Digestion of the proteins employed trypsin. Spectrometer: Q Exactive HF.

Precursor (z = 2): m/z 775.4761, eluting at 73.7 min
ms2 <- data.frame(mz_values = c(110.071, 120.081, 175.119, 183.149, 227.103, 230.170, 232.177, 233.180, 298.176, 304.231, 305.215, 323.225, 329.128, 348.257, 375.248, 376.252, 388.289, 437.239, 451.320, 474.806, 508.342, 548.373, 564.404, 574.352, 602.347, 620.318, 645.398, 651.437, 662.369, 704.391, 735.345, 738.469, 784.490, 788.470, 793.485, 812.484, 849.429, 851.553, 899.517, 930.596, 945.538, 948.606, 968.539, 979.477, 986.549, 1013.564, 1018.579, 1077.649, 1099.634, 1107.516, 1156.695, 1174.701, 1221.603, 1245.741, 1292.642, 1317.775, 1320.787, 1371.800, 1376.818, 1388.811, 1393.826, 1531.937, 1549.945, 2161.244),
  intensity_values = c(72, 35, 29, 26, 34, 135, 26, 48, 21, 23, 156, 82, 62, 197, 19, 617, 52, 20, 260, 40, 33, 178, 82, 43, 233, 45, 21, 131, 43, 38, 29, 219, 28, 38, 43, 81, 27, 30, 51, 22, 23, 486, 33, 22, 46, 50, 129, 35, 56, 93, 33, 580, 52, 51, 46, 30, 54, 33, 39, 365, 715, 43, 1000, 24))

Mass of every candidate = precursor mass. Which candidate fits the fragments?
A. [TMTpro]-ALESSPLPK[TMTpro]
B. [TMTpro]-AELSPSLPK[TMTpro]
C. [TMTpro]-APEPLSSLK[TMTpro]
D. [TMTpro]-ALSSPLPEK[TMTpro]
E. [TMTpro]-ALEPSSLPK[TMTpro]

The answer is C.

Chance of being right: 0.99
Peak assignments: 227.103: PE internal, 298.176: PLS internal, 305.215: tag ion, 348.257: a1, 376.252: b1, 437.239: PEPL internal, 451.320: y1, 474.806: y6(2+), 564.404: y2, 574.352: a3, 602.347: b3, 651.437: y3, 738.469: y4, 784.490: a5, 812.484: b5, 851.553: y5, 899.517: b6, 930.596: y6-H2O, 948.606: y6, 968.539: b7-H2O, 986.549: b7, 1077.649: y7, 1099.634: b8, 1156.695: y8-H2O, 1174.701: y8, 1549.945: precursor